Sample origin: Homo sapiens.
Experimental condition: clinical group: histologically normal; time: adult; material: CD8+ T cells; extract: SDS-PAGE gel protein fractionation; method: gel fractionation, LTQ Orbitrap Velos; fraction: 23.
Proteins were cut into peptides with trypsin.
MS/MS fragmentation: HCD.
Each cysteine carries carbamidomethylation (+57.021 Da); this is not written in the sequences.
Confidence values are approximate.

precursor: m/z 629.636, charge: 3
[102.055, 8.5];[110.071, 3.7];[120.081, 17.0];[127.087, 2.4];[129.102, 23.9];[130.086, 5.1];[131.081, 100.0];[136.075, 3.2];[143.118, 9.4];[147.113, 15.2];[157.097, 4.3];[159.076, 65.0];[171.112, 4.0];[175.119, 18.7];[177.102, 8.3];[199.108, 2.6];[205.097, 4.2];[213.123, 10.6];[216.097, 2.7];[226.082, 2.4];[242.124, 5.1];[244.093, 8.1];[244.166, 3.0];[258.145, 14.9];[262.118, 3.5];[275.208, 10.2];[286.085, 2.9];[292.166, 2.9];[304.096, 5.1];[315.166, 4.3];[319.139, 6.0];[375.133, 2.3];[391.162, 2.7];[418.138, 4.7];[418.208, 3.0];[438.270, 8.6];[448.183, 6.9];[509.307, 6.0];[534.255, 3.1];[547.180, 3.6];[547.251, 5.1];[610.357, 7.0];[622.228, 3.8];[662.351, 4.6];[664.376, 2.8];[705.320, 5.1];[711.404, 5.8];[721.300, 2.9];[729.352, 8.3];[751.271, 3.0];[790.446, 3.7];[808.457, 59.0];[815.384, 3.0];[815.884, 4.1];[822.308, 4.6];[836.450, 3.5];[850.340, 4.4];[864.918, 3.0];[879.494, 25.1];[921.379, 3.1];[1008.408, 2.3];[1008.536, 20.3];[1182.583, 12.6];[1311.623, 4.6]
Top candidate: (carb)-SAVGFNEMEAPTTAYKK
Reliability: secure, 99%
Monoisotopic mass: 1885.8880 Da | Matched intensity: 40% | From protein: Hematopoietic lineage cell-specific protein (HCLS1, P14317) | Species: Homo sapiens | Residues the ladder does not order: S1-M8
Ions assigned:
808.46: y7
879.49: y8
129.10: y1-H2O
1008.54: y9
120.08: imm F
147.11: y1
275.21: y2
438.27: y3
102.06: imm E
610.36: y5
448.18: internal GFNE
509.31: y4
319.14: internal GFN
711.40: y6
130.09: y1-NH3
662.35: internal PTTAYK
790.45: y7-H2O
136.08: imm Y
534.26: internal PTTAY
418.21: internal VGFN
391.16: internal FNE
1008.41: b9
375.13: internal NEM